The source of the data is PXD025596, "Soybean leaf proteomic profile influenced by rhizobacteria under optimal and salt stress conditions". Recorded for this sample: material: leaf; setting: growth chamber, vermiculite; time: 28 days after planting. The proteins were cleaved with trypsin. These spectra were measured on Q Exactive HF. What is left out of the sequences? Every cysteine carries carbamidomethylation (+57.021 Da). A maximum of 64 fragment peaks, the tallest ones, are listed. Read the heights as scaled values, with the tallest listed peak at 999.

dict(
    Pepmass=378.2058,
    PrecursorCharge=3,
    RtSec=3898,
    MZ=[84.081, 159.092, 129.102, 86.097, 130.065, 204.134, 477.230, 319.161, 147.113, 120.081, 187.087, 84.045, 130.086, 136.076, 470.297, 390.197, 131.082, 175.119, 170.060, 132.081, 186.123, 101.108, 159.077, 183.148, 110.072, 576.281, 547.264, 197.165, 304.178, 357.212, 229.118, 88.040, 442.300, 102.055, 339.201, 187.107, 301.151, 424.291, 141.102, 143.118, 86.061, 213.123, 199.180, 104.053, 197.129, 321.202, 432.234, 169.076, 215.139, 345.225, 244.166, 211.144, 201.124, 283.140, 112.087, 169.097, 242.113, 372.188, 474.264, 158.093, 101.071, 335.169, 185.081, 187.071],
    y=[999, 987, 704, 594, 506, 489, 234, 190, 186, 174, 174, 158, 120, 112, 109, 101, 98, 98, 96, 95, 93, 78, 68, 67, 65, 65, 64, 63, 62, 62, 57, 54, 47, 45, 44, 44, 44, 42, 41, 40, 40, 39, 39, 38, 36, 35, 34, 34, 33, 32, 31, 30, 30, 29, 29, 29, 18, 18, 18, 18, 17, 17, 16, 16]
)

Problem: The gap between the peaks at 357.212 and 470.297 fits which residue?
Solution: The residue matching the gap of 113.085 is leucine or isoleucine (L/I), residue mass 113.084.

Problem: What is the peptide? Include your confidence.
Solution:
#1 KVELWSADGK, near certain

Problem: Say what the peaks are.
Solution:
mz,ion
84.045,E-H2O immonium
84.081,K-NH3 immonium
86.097,L/I immonium
88.040,D immonium
101.108,a1
102.055,E immonium
129.102,y1-H2O
130.086,y1-NH3
131.082,internal SA-CO
147.113,y1
159.077,internal SA
159.092,W immonium
186.123,y2-H2O
187.071,internal AD
187.087,y4-NH3++
187.107,y2-NH3
201.124,internal VE-CO
204.134,y2
211.144,b2-NH3
229.118,internal VE
301.151,y3-H2O
319.161,y3
339.201,b3-H2O
357.212,b3
372.188,y4-H2O
390.197,y4
442.300,a4
470.297,b4
477.230,y5

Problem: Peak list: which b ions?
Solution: b3 and b4.

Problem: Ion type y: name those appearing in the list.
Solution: y1, y2, y3, y4 and y5.

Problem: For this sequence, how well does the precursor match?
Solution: Calculated m/z 378.2048 implies an error of +2.8 ppm.